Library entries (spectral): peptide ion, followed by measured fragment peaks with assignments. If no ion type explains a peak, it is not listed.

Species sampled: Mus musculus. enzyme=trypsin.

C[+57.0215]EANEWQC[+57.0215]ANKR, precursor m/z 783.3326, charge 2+
133.043	27	a1
175.119	55	y1
186.086	10	int(AN)
262.086	54	a2
290.080	89	b2
303.215	12	y2
315.129	14	int(EAN)
361.117	52	b3
417.257	19	y3
475.160	14	b4
488.293	24	y4
587.175	16	b5-NH3
603.274	16	y9++
604.201	24	b5
638.797	37	y10++
648.325	66	y5
759.353	15	y6-NH3
774.333	19	prec-H2O++
774.818	48	prec-NH3++
776.382	75	y6
962.461	100	y7
1091.505	46	y8
1188.521	13	y9-NH3
1205.551	47	y9
1259.557	17	y10-NH3
1276.582	69	y10
Reliability: firm

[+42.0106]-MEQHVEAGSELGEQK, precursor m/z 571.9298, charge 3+
101.072	22	Q immonium
102.055	57	E immonium
104.053	84	M immonium
110.071	45	H immonium
129.102	43	y1-H2O
146.063	98	a1
147.113	25	y1
174.059	46	b1
257.160	26	y2-H2O
258.145	34	y2-NH3
275.171	32	y2
377.154	28	int(EQH-H2O)
395.164	33	int(EQH)
461.236	100	y4
568.218	53	b4
574.319	67	y5
667.285	34	b5
703.360	24	y6
796.330	52	b6
847.417	42	y8
1047.492	22	y10
Reliability: firm

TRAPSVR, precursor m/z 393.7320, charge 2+
112.087	13	R-NH3 immonium
158.092	27	y1-NH3
175.119	100	y1
241.129	34	b2-NH3
258.156	13	b2
312.169	6	b3-NH3
329.190	10	b3
334.695	12	y6-NH3++
343.208	9	y6++
384.730	13	prec-H2O++
385.222	13	prec-NH3++
458.272	37	y4
495.269	8	b5-H2O
513.277	28	b5
529.309	66	y5
584.352	33	a6
612.346	24	b6
Reliability: firm